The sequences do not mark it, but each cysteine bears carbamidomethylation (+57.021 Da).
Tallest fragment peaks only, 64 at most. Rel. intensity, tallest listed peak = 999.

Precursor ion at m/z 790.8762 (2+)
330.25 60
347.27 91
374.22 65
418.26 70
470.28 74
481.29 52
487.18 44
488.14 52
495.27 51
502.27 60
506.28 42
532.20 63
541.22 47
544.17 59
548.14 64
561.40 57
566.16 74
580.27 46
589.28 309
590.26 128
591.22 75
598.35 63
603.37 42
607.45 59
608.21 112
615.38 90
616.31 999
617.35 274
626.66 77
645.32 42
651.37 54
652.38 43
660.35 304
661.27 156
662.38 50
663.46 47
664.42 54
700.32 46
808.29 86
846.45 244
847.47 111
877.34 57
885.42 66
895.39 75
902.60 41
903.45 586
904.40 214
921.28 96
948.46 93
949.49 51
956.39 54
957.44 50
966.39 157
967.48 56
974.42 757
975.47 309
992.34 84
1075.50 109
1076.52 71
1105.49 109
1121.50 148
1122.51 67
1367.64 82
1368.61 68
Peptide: FASAETQWASQQAR [99%]
Modifications: none
Elemental formula: C68H101N21O23
Matched intensity: 45%
Bond coverage: 7 of 13
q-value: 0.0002
Protein match: Putative disulphide-isomerase (Bd1341, Q6MNB8)
Organism: Bdellovibrio bacteriovorus
Neutral mass: 1579.738 Da
Peak labels: y3 374.22, b5-H2O 488.14, y4 502.27, b5 506.28, y5 589.28, y5 isotope 590.26, y6 660.35, y6 isotope 661.27, y7 846.45, y7 isotope 847.47, b8-H2O 903.45, b8 921.28, y8-H2O 956.39, y8 974.42, y8 isotope 975.47, b9 992.34, y9 1075.50, y9 isotope 1076.52

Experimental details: The sample: organism: Bdellovibrio bacteriovorus; material: cells; extract: sucrose gradient top fraction (soluble cytosolic proteins); method: LTQ Orbitrap Velos, CID, 120 min stepped gradient. Protease used: trypsin. The data were collected using CID fragmentation. Expect fragment mass errors of up to 0.5 m/z.